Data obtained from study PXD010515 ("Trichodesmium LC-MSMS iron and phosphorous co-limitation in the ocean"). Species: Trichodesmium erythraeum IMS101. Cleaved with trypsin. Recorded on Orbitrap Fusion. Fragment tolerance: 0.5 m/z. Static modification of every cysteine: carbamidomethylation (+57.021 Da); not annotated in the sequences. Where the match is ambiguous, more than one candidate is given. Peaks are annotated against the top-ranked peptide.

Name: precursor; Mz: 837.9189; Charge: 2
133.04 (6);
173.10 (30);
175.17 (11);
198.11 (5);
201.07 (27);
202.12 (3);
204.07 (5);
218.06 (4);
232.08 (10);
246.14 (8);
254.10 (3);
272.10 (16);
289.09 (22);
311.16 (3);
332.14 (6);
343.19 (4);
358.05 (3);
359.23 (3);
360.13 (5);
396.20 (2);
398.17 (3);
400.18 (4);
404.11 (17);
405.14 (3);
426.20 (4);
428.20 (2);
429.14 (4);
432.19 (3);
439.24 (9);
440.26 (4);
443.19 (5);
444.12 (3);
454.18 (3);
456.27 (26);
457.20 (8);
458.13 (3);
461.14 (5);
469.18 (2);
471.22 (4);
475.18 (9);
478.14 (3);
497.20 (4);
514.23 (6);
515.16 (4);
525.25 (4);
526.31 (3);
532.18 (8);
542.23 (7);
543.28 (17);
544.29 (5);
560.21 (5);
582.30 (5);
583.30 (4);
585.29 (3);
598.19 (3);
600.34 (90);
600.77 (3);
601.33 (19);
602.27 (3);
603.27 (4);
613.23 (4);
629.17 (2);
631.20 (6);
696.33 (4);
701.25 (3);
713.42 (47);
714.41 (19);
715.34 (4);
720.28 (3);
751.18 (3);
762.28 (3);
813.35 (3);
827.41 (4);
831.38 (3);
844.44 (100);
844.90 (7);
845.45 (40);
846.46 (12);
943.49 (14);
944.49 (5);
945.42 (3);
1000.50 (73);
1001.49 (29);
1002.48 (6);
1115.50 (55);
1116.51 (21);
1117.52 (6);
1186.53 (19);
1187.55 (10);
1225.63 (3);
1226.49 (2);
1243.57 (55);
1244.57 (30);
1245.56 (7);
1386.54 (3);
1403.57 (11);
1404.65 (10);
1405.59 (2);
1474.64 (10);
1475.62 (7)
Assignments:
175.17  y1 +R
246.14  y2 +A
359.23  y3 +I
456.27  y4 +P
543.28  y5 +S
600.34  y6 +G
713.42  y7 +I
844.44  y8 +M
943.49  y9 +V
1000.50  y10 +G
1115.50  y11 +D
1186.53  y12 +A
1243.57  y13 +G
1403.57  y14 +C
1474.64  y15 +A
201.07  b2 +SI
272.10  b3 +A
432.19  b4 +C
560.21  b6 +GA
831.38  b9 +DGV
439.24  y4-NH3
525.25  y5-H2O
582.30  y6-H2O
696.33  y7-NH3
827.41  y8-NH3
1225.63  y13-H2O
1386.54  y14-NH3
254.10  b3-H2O
471.22  b5-H2O
542.23  b6-H2O
813.35  b9-H2O
173.10  a2
404.11  a4
461.14  a5
532.18  a6
457.20  y4+i
544.29  y5+i
714.41  y7+i
1001.49  y10+i
1116.51  y11+i
1187.55  y12+i
1244.57  y13+i
1404.65  y14+i
1475.62  y15+i
ID: SIACGADGVMIGSPIAR (99%)
Molecular formula: C69H119N21O23S2
Theoretical neutral mass: 1673.8229 Da
Mass error: +0.2 ppm
Explained intensity: 74%
Bond coverage: 15 of 16
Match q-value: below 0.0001
Stretches of unproven order: S1-I2